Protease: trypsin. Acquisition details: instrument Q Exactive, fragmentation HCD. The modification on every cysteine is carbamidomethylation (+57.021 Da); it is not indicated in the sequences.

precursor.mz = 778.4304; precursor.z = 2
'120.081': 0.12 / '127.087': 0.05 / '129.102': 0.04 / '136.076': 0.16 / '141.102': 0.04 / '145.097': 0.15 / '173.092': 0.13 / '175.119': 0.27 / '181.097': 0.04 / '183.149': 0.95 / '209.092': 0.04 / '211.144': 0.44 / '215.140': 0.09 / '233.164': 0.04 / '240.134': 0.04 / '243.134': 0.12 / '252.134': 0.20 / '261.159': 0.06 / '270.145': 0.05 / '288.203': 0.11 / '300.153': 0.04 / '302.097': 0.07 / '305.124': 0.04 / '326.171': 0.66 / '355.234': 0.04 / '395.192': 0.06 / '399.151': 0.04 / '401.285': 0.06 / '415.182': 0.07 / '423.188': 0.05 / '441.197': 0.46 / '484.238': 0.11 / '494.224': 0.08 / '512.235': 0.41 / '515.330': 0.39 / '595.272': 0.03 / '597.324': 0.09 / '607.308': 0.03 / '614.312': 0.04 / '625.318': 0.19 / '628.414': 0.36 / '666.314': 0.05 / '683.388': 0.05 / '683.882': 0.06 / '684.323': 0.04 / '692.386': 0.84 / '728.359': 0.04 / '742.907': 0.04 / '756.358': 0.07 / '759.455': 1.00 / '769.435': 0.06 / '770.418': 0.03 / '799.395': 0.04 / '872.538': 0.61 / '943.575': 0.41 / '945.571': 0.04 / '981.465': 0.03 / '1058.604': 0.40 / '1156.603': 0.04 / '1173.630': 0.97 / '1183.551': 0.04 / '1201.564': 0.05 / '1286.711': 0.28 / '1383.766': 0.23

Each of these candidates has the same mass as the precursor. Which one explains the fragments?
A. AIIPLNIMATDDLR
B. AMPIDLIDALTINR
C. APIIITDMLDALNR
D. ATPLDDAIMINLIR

D fits best. Ion matches (b and y): 3 for A, 2 for B, 2 for C and 17 for D.

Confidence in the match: very high
Fragment assignments: 145.097: a2 | 173.092: b2 | 175.119: y1 | 183.149: internal-PL-CO | 211.144: internal-PL | 252.134: b3-H2O | 270.145: b3 | 288.203: y2 | 300.153: internal-DAI | 302.097: internal-DDA | 326.171: internal-PLD | 401.285: y3 | 415.182: internal-LDDA | 441.197: internal-PLDD | 512.235: internal-PLDDA | 515.330: y4 | 595.272: b6-H2O | 625.318: internal-PLDDAI | 628.414: y5 | 666.314: b7-H2O | 683.388: y12-H2O 2+ | 684.323: b7 | 692.386: y12 2+ | 742.907: y13 2+ | 759.455: y6 | 872.538: y7 | 943.575: y8 | 1058.604: y9 | 1156.603: y10-NH3 | 1173.630: y10 | 1286.711: y11 | 1383.766: y12